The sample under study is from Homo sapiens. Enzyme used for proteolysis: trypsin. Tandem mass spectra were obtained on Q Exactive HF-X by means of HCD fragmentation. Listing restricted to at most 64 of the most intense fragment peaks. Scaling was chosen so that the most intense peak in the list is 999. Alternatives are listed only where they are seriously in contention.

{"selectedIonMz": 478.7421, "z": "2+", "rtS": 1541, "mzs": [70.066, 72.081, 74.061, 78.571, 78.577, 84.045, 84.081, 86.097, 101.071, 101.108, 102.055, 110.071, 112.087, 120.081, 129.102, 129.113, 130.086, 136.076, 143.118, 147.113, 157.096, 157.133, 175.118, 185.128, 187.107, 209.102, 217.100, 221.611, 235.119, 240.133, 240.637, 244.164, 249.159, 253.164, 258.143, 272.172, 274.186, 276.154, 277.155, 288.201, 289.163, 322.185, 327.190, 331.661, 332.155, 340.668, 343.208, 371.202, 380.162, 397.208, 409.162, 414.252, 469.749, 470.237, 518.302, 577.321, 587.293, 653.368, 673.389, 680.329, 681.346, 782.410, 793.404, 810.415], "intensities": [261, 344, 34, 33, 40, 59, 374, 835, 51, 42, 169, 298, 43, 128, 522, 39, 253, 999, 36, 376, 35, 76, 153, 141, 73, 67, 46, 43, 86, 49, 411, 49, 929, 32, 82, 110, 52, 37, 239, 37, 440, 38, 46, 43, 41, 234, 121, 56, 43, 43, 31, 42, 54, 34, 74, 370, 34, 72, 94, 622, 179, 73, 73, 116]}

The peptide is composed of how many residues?
8 amino acid residues.

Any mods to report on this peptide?
No, there is none to report.

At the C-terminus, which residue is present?
R = arginine.

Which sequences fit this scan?
YICPHAPR
How sure: secure, 99%
Other candidates: none close

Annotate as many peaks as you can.
imm(Y) at 136.076, a2 at 249.159, imm(L/I) at 86.097, y6 at 680.329, y5(2+) at 289.163, y4(2+) at 240.637, y5 at 577.321, imm(H) at 110.071, imm(P) at 70.066, b2 at 277.155, y6(2+) at 340.668, y1 at 175.118, y3 at 343.208, y2 at 272.172, internal-PH at 235.119, y7 at 793.404, internal-HA at 209.102, internal-IC at 217.100, y7(2+) at 397.208, b3 at 380.162, imm(R-NH3) at 112.087, y6-NH3(2+) at 332.155, imm(R) at 129.113, internal-CPHA at 409.162

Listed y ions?
y1, y2, y3, y4, y5, y6 and y7.

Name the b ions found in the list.
b2 and b3.

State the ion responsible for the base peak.
The ion imm(Y) gives the peak at m/z 136.076; it corresponds to the immonium ion of tyrosine.